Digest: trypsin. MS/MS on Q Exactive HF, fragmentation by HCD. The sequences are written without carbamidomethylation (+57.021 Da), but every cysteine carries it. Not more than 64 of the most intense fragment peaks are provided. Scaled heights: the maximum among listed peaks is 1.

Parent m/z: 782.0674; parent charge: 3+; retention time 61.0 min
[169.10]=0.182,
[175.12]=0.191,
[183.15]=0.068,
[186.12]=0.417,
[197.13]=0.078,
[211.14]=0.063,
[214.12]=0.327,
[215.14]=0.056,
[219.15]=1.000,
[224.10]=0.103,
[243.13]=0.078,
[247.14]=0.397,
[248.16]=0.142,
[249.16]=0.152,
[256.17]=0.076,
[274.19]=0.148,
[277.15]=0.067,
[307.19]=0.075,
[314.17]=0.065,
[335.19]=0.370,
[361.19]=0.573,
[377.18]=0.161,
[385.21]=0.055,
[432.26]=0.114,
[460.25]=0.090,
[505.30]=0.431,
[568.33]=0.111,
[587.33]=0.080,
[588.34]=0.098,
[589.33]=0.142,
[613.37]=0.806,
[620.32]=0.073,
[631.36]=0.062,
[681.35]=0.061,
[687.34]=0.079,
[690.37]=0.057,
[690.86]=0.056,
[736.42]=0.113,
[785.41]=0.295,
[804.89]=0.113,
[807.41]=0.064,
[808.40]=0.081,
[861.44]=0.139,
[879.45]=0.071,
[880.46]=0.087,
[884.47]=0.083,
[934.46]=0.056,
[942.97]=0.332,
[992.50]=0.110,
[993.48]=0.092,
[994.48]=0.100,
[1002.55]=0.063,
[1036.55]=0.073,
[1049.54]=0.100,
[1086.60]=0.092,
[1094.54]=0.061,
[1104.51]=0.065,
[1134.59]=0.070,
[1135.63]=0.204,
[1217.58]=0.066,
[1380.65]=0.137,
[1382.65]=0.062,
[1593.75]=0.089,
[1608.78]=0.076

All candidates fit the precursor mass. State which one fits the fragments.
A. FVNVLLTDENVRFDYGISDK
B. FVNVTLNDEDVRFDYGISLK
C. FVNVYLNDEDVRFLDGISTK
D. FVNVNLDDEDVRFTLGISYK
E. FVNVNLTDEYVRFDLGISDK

C = FVNVYLNDEDVRFLDGISTK.

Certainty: almost certain
Assignments:
| m/z | ion |
|---|---|
| 186.12 | internal VN-CO |
| 214.12 | internal VN |
| 219.15 | a2 |
| 247.14 | b2 |
| 248.16 | y2 |
| 249.16 | internal YL-CO |
| 277.15 | internal YL |
| 335.19 | y3 |
| 361.19 | b3 |
| 377.18 | internal NVY |
| 432.26 | a4 |
| 460.25 | b4 |
| 505.30 | y5 |
| 568.33 | y10^2+ |
| 620.32 | y6 |
| 681.35 | y12-H2O^2+ |
| 690.37 | y12^2+ |
| 804.89 | y14^2+ |
| 861.44 | y15^2+ |
| 880.46 | y8 |
| 934.46 | y16-NH3^2+ |
| 942.97 | y16^2+ |
| 992.50 | y17^2+ |
| 1049.54 | y18^2+ |
| 1094.54 | b9 |
| 1135.63 | y10 |
| 1593.75 | b13-H2O |
| 1608.78 | y14 |